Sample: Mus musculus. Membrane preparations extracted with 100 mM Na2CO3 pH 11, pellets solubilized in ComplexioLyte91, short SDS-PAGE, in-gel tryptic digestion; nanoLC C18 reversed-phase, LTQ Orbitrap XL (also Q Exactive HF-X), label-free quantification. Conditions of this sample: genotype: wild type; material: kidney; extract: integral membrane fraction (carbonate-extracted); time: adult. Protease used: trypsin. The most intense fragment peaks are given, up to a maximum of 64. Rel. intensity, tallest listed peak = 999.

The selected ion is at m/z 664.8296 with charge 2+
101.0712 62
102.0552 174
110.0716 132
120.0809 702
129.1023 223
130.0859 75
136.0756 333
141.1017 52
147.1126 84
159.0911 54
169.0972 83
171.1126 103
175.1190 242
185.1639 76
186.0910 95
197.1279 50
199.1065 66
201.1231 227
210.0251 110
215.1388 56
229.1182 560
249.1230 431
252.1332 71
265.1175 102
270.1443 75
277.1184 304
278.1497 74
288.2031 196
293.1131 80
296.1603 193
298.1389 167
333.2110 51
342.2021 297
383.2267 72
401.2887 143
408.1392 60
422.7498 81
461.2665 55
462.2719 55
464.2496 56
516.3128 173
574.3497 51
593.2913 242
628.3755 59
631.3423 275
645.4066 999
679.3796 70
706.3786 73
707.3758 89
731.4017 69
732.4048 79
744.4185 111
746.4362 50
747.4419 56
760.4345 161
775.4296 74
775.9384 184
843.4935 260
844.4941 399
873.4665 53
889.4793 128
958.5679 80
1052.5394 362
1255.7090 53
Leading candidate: FEYEDPFLIR
Confidence in the match: near certain
Mods: none; Elemental formula: C64H89N13O18; Precursor mass error: -0.2 ppm; Matched intensity: 42%; Backbone bonds with an ion: 7 of 9
Labelled peaks: 645.4066: y5, 120.0809: imm(F), 249.1230: a2, 1052.5394: y8, 136.0756: imm(Y), 277.1184: b2, 175.1190: y1, 288.2031: y2, 102.0552: imm(E), 760.4345: y6, 401.2887: y3, 889.4793: y7, 408.1392: internal YED, 628.3755: y5-NH3
Likely interfering peptide: VELVPPTPAEIPTAIQSVK (3+, m/z 663.71): 147.1126: y1, 229.1182: b2, 333.2110: y3, 342.2021: b3, 746.4362: y7, 843.4935: y8